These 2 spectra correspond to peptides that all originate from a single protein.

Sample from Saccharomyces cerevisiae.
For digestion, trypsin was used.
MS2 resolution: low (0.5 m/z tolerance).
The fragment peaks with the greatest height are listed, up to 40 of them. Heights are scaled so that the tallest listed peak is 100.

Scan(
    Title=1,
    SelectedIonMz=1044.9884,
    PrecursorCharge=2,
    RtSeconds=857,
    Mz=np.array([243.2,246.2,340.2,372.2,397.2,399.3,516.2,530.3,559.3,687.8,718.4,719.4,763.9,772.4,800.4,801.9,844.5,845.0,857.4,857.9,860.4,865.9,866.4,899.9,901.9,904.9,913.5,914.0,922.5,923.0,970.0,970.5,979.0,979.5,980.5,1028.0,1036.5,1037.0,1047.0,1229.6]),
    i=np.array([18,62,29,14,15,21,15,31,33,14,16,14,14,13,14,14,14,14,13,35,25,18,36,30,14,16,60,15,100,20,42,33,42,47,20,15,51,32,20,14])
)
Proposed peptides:
#1 ELDNSSTISTHDASTNGLIN - 0.99
Peak annotations: 243.2 = b2, 246.2 = y2, 340.2 = b3-H2O, 399.3 = y4-NH3, 530.3 = y5, 559.3 = b5, 718.4 = y7, 772.4 = y8-NH3, 800.4 = y16-H2O++, 860.4 = b8, 865.9 = b17++, 866.4 = y17++, 922.5 = b18++, 979.0 = b19++, 1229.6 = y12

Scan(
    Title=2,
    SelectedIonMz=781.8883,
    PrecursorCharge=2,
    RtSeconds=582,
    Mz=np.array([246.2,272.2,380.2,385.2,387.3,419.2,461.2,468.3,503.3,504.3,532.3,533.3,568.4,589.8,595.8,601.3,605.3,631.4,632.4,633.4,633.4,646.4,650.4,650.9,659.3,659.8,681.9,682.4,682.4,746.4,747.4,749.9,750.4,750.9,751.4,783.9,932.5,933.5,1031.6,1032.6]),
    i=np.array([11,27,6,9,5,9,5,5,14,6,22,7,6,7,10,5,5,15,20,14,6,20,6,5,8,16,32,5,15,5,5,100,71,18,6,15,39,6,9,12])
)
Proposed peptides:
#1 AEALM(ox)VGKDEEQVK - 0.99
Peak annotations: 246.2 = y2, 272.2 = b3, 385.2 = b4, 503.3 = y4, 532.3 = b5, 533.3 = b5 isotope, 589.8 = y10++, 631.4 = b6, 632.4 = y5, 646.4 = y11++, 659.3 = b12++, 681.9 = y12++, 746.4 = y13++, 747.4 = y6, 932.5 = y8, 933.5 = y8 isotope, 1031.6 = y9, 1032.6 = a10

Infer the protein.
Glucose-6-phosphate isomerase (PGI1, P12709).

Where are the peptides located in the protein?
AEALMVGKDEEQVK (442-455), ELDNSSTISTHDASTNGLIN (529-548).

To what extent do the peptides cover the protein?
Together they cover 34 out of 554 residues (6%).